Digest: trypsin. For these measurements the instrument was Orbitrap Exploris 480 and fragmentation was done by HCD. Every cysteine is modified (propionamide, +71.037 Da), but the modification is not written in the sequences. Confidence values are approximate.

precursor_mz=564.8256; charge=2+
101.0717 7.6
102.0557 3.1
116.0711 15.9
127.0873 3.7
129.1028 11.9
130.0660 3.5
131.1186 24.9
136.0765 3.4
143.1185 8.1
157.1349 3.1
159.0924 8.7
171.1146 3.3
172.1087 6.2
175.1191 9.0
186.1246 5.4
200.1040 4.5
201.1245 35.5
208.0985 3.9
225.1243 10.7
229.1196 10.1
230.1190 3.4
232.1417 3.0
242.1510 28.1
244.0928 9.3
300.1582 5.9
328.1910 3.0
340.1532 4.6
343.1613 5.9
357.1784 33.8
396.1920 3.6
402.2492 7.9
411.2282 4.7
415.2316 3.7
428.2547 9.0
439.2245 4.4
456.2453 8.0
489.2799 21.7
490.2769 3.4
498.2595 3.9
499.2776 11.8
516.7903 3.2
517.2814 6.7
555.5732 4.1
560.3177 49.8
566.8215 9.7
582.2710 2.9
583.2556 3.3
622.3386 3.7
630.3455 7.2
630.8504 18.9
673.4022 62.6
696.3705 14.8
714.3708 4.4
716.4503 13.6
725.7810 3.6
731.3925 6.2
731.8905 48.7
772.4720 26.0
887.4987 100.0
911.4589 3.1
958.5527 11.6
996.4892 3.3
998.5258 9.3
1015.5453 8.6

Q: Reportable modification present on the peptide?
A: None to report.

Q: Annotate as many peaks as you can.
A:
175.1191  y1 +R
232.1417  y2 +G
402.2492  y4 +GL
489.2799  y5 +S
560.3177  y6 +A
673.4022  y7 +L
772.4720  y8 +V
887.4987  y9 +D
242.1510  b2 +LQ
357.1784  b3 +D
456.2453  b4 +V
998.5258  y10-NH3
499.2776  y10-H2O^2
225.1243  b2-NH3
340.1532  b3-NH3
439.2245  b4-NH3
428.2547  a4
143.1185  int(GL-CO)
171.1146  int(GL)
244.0928  int(QD)
328.1910  int(DVL)
343.1613  int(QDV)
101.0717  Imm-Q

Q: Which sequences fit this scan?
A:
* LQDVLASGLGR (0.99)

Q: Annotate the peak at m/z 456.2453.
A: At m/z 456.2453 the ion is b4, which denotes the first 4 residues (LQDV), charge 1+.